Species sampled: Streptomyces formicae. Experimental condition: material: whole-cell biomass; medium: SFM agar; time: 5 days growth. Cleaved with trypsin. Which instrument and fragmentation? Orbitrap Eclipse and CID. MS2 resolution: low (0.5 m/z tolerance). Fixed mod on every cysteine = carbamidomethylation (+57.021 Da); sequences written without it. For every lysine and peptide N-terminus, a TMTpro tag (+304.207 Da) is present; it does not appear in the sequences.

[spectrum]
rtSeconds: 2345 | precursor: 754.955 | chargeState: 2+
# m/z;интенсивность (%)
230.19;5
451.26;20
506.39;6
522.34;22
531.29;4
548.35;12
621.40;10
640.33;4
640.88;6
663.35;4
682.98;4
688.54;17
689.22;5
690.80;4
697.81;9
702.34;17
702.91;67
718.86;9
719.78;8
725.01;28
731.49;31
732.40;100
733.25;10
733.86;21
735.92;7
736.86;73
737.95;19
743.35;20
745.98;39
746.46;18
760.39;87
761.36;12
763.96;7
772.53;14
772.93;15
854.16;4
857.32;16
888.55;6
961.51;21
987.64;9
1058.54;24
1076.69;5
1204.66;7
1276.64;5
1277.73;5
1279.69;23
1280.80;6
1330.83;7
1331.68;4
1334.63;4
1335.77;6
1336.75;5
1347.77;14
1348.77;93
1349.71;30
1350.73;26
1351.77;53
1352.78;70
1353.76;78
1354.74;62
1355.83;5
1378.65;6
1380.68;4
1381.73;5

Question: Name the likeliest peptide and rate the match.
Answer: SRPDQVAK
Est. probability: 99%
Not ruled out: none in contention

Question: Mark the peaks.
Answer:
- y1, 451.26
- y2, 522.34
- b2-NH3, 531.29
- b2, 548.35
- y3, 621.40
- y4-NH3 or a4, 732.40
- b4-NH3, 743.35
- precursor-H2O^2+, 745.98
- b4, 760.39
- b4 isotope, 761.36
- b5, 888.55
- y6, 961.51
- b6, 987.64
- b7, 1058.54

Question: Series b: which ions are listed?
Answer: b2, b4, b5, b6 and b7.

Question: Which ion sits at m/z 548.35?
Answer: The peak at m/z 548.35 is b2: the first 2 residues (SR), charge 1+.